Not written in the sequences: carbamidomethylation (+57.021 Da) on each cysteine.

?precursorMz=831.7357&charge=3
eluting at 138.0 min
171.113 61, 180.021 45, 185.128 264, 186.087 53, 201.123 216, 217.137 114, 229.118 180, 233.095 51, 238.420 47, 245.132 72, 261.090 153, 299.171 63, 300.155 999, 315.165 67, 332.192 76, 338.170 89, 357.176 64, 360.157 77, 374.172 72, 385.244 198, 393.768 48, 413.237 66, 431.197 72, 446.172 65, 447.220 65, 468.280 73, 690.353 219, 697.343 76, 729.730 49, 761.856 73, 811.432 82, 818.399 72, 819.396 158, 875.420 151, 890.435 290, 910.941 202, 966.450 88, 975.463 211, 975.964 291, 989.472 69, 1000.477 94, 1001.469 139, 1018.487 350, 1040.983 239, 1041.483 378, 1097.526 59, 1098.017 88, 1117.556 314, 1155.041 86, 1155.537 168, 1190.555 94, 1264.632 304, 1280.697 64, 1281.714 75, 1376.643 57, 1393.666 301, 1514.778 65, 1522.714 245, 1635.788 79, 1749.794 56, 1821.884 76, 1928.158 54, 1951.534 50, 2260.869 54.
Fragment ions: 332.192 y_3 | 447.220 y_4 | 690.353 y_6 | 819.396 y_7 | 890.435 y_8 | 1018.487 y_9 | 1117.556 y_10 | 1264.632 y_11 | 1393.666 y_12 | 697.343 y_12++ | 1522.714 y_13 | 761.856 y_13++ | 1635.788 y_14 | 818.399 y_14++ | 875.420 y_15++ | 910.941 y_16++ | 975.463 y_17++ | 1040.983 y_18++ | 1097.526 y_19++ | 1155.041 y_20++ | 1190.555 y_21++ | 185.128 b_2 | 300.155 b_3 | 413.237 b_4 | 1376.643 b_12 | 315.165 y_3-NH3 | 1000.477 y_9-H2O | 1001.469 y_9-NH3 | 966.450 y_17-H2O++ | 385.244 a_4 | 186.087 AN internal | 201.123 DL-CO internal | 217.137 LM-CO internal | 229.118 DL internal | 233.095 ME-CO internal | 245.132 LM internal | 261.090 ME internal | 299.171 ANL internal | 357.176 NLE internal | 360.157 DLM internal | 374.172 LME internal | 431.197 ADLM internal | 446.172 MEAN internal | 975.964 y_17++ isotope | 1041.483 y_18++ isotope | 1155.537 y_20++ isotope
Proposed peptide: LADLMEANLEEFVQAESRDQGK (confidence 0.99)
PTMs: none
Chemical formula: C105H169N29O39S
Error: -0.0 ppm
Matched intensity: 87%
Taxon: Sparus aurata
Observed mass: 2492.185 Da

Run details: Sample from Sparus aurata. The sample: material: liver; trial: overcrowding; time: 54 days. Proteolysis: trypsin. Mass spectrometer used: Q Exactive.